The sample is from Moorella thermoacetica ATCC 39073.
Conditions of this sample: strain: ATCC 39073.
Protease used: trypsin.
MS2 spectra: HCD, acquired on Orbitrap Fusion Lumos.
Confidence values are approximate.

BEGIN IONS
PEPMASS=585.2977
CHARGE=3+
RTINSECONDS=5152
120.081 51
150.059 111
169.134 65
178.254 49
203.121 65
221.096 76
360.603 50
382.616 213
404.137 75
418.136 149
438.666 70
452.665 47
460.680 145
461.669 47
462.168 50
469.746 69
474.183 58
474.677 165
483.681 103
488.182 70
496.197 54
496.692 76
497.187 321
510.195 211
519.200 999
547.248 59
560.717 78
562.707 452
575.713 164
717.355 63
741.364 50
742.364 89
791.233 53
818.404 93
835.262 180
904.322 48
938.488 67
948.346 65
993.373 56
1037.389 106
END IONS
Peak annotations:
y5: 547.248
y6 +K(+42.01): 717.355
y7 +T: 818.404
imm F: 120.081
Best hit: FNAEVYVLTK(+42.01)EEGGR, possible
Neutral mass: 1752.871 Da